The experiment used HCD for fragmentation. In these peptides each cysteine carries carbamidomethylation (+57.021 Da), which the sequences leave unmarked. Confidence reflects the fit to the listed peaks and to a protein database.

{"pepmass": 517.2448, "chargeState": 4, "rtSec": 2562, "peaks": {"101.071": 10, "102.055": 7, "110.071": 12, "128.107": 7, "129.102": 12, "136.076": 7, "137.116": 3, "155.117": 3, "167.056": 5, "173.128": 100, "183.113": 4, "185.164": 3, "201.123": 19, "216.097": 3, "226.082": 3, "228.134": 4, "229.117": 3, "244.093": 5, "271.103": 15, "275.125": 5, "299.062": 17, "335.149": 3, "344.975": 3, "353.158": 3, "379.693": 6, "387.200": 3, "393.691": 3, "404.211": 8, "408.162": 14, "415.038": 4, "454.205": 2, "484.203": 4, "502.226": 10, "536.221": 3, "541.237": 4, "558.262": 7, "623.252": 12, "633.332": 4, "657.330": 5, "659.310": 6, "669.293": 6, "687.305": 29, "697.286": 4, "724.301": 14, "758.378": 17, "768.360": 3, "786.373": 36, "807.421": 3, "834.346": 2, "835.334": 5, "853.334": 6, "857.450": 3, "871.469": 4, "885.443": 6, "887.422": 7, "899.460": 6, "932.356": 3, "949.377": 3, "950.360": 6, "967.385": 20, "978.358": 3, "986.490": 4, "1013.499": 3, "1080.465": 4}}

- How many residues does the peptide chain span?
  18 residues.

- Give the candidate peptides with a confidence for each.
    TVETRDGQVINETSQHHD 99%

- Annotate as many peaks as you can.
  101.071: imm. Q, 102.055: imm. E, 110.071: imm. H, 173.128: a2+, 183.113: b2-H2O+, 201.123: b2+, 216.097: SQ internal, 226.082: NE-H2O internal, 228.134: QV internal, 229.117: VE internal, 244.093: NE internal, 271.103: y2+, 275.125: HH internal, 353.158: SQH internal, 387.200: ETR internal, 408.162: y3+, 454.205: TSQH internal, 502.226: ETRD internal, 536.221: y4+, 623.252: y5+, 724.301: y6+, 835.334: y7-H2O+, 887.422: b8+, 949.377: y8-H2O+, 950.360: y8-NH3+, 967.385: y8+, 986.490: b9+, 1080.465: y9+

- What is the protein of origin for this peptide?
  Vimentin (VIM, P08670), residues 446 to 463.

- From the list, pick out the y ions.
  y2, y3, y4, y5, y6, y8 and y9.

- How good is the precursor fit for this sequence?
  The calculated m/z is 517.2438, so the error is +1.9 ppm.

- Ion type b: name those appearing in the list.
  b2, b8 and b9.